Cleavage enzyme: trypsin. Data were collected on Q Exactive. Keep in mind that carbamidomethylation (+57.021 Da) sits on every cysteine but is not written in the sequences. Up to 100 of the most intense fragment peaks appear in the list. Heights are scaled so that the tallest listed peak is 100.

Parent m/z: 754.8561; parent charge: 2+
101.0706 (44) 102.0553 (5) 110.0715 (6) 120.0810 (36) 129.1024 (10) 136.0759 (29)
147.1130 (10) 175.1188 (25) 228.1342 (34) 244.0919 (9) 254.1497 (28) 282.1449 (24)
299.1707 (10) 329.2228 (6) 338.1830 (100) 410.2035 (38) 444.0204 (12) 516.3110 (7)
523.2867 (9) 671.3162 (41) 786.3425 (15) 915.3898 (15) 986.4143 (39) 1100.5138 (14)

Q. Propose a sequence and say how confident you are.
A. {"[Gln->pyro-Glu]-QAVQLAEDFADYR": "99%"}

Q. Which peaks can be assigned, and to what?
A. 101.0706: Q immonium, 102.0553: E immonium, 120.0810: F immonium, 136.0759: Y immonium, 175.1188: y1, 228.1342: VQ internal, 254.1497: a3, 282.1449: b3, 299.1707: AVQ internal, 338.1830: y2, 410.2035: b4, 523.2867: b5, 671.3162: y5, 786.3425: y6, 915.3898: y7, 986.4143: y8

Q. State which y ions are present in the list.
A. y1, y2, y5, y6, y7 and y8.